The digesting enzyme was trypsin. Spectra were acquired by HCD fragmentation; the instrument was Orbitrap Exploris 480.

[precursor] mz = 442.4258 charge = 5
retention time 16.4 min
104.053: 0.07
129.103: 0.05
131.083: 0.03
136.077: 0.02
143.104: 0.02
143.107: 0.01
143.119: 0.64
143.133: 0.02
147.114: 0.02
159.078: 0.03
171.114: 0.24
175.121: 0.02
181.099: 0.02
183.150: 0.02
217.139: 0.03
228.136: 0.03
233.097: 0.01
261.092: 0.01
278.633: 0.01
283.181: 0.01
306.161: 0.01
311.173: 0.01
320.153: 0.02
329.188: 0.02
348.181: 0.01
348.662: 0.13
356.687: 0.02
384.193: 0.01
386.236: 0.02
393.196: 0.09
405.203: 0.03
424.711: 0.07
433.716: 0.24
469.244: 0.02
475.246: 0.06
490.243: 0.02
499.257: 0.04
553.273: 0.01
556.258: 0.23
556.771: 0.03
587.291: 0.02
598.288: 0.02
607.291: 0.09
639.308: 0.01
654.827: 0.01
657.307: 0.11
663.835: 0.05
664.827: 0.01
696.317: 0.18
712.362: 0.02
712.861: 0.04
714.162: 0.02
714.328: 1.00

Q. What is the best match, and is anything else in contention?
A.
* MEKPTPTPLTDWNREHGAK (confidence 99%)

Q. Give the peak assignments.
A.
147.114 → y1+ +K
181.099 → y5+++
499.257 → y8++ +WNR
556.771 → y9++ +D
607.291 → y10++ +T
405.203 → y10+++
663.835 → y11++ +L
712.362 → y12++ +P
475.246 → y12+++
261.092 → b2+ +ME
587.291 → b5+ +KPT
393.196 → b7++ +PT
129.103 → y1-H2O+
598.288 → y10-H2O++
654.827 → y11-H2O++
384.193 → b7-H2O++
233.097 → a2+
104.053 → immonium M
712.861 → y12++ M+1
Probable second peptide in the scan: GLGTYSMR, 2+, precursor 442.72. Ions: b2+ 171.114, y1+ 175.121, b3+ 228.136, y2+ 306.161, y4+ 556.258, y5+ 657.307, y6+ 714.328